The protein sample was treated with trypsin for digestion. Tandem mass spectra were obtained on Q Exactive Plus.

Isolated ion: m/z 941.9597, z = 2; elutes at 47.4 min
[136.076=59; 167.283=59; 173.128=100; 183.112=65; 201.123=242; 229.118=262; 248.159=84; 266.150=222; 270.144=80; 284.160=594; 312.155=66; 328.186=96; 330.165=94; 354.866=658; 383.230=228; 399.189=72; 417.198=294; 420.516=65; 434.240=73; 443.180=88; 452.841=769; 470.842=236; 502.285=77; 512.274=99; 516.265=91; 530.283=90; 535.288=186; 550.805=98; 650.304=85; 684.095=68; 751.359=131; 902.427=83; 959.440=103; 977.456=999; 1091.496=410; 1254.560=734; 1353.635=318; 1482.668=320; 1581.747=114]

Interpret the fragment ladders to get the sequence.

The precursor at m/z 941.9597 with charge 2+ has a neutral mass of 1881.905 Da.

y series | from C-terminus | start H2O + H+ (19.018):
y2 248.159: +229.141 = a gap, perhaps K + T
y3 434.240: +186.081 = W
y4 535.288: +101.048 = T
y5 650.304: +115.016 = D
y6 751.359: +101.055 = T
y8 977.456: +226.097 = a gap, perhaps E + P
y9 1091.496: +114.040 = N
y10 1254.560: +163.064 = Y
y11 1353.635: +99.075 = V
y12 1482.668: +129.033 = E
y13 1581.747: +99.079 = V
Whole peptide (MH+) minus the last y ion: 301.17 = a stretch that the mass alone does not identify

b-ion series, N-terminus onward, starting at 1.007 (a proton):
b2 201.123: +200.116 = a gap, perhaps L/I + S, or T + V
b ion 530.283: +329.160 = a stretch that the mass alone does not identify

Joining the ladders at b 201.123 and y 1581.747: 101.05 = T

Putting the steps together: (200.116 Da)TVEVYN(226.097 Da)TDTW(229.141 Da). This is not a full sequence.

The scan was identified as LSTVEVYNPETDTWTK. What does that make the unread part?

LS accounts for the 200.116 gap (calc. 200.116).
PE accounts for the 226.097 gap (calc. 226.095).
TK accounts for the 229.141 gap (calc. 229.143).
Total: 1881.900 Da calculated, 1881.905 Da from the precursor.

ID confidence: 0.99
What each peak is:
mz,ion
136.08,Y immonium
173.13,a2
183.11,b2-H2O
201.12,b2
229.12,internal VE
248.16,y2
284.16,b3-H2O
312.16,internal TVE-H2O
328.19,internal VEV
330.17,internal TVE
383.23,b4-H2O
417.20,internal STVE
434.24,y3
502.29,a5
512.27,b5-H2O
530.28,b5
535.29,y4
650.30,y5
751.36,y6
959.44,y8-H2O
977.46,y8
1091.50,y9
1254.56,y10
1353.64,y11
1482.67,y12
1581.75,y13